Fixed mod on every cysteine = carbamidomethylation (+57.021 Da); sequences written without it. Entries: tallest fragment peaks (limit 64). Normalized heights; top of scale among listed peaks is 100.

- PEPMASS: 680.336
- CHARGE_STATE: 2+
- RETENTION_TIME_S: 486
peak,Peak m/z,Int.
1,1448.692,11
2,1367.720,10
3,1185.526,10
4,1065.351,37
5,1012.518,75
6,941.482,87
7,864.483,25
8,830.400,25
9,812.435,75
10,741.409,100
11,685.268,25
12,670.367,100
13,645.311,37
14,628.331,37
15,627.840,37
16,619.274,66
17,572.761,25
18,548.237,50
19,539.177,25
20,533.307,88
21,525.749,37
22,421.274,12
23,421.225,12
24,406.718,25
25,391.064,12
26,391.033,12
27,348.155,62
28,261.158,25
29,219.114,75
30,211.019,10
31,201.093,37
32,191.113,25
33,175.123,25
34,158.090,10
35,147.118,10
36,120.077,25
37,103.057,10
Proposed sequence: AFEAEAAHGTVTR [firm, 99%]
Formula: C58H90N18O20
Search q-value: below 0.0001
Observed mass: 1358.657 Da
Order not shown by the fragments: A1-F2, G9-R13
Annotation: 158.090 is y1-NH3+, 219.114 is b2+, 348.155 is b3+, 406.718 is y8++, 533.307 is y5+, 548.237 is b5+, 619.274 is b6+, 670.367 is y6+, 741.409 is y7+, 812.435 is y8+, 941.482 is y9+, 1012.518 is y10+

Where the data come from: Experimental condition: organism: Schwanniomyces etchellsii; strain: CECT 11406; material: yeast cells. Digestion: trypsin. Instrument | TripleTOF 6600+.